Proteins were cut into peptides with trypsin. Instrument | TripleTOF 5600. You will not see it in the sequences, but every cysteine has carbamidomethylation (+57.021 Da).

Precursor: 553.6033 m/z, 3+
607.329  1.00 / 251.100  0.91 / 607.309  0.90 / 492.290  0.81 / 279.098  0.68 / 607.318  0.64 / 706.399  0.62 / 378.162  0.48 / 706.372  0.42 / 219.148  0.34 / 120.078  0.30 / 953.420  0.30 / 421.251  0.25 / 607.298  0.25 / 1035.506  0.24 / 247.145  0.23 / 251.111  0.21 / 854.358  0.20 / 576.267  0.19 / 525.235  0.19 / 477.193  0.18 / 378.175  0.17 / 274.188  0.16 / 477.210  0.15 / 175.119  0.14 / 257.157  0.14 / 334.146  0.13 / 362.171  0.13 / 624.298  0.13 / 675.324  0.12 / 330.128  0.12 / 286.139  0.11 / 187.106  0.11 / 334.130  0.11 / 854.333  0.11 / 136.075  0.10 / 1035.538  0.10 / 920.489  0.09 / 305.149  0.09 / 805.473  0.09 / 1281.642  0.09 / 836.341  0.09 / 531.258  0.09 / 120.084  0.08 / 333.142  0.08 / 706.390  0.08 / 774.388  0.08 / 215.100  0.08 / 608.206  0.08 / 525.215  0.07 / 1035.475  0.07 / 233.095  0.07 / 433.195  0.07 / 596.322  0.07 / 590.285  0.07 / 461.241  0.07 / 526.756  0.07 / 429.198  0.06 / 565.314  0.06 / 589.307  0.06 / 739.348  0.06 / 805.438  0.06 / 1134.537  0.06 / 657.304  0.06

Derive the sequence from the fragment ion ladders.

The precursor at m/z 553.6033 with charge 3+ has a neutral mass of 1657.788 Da.

y ions read from the C-terminal end; the starting point is water plus a proton (19.018):
y1 175.119: +156.101 = R
y2 274.188: +99.069 = V
y3 421.251: +147.063 = F
y4 492.290: +71.039 = A
y5 607.318: +115.028 = D
y6 706.390: +99.072 = V
y7 805.473: +99.083 = V
y8 920.489: +115.016 = D
y9 1035.506: +115.017 = D
y11 1281.642: +246.136 = perhaps F + V (order unknown)
Delta (MH+ - last y): 377.15 = an unassigned stretch

b-ion ladder, read starting at the N-terminus, from a single proton (1.007):
b2 279.098: +278.091 = perhaps D + Y, or F + M, or M + M(+15.99) (order unknown)
b3 378.162: +99.064 = V
b4 525.235: +147.073 = F
b5 624.298: +99.063 = V
b7 854.358: +230.060 = a mass that would fit D + D
b8 953.420: +99.062 = V

That gives [278.091 Da]VFVDDVVDAFVR; these steps do not settle the rest.

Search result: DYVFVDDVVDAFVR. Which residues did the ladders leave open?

Gap 278.091 -> DY (278.090)
Its calculated mass is 1657.799 Da, and the precursor gives 1657.788.

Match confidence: 0.99
Annotated peaks: 175.12 -> y1 +R, 274.19 -> y2 +V, 421.25 -> y3 +F, 492.29 -> y4 +A, 607.32 -> y5 +D, 706.39 -> y6 +V, 805.47 -> y7 +V, 920.49 -> y8 +D, 1035.51 -> y9 +D, 1281.64 -> y11 +FV, 279.10 -> b2 +DY, 378.16 -> b3 +V, 525.24 -> b4 +F, 624.30 -> b5 +V, 739.35 -> b6 +D, 854.36 -> b7 +D, 953.42 -> b8 +V, 257.16 -> y2-17, 589.31 -> y5-18, 590.29 -> y5-17, 836.34 -> b7-18, 251.10 -> a2, 187.11 -> internal VD-28, 215.10 -> internal VD, 219.15 -> internal VF-28, 247.15 -> internal VF, 286.14 -> internal VDA, 330.13 -> internal VDD, 362.17 -> internal FVD, 429.20 -> internal VDDV, 461.24 -> internal VFVD, 477.19 -> internal FVDD, 120.08 -> Imm-F, 136.08 -> Imm-Y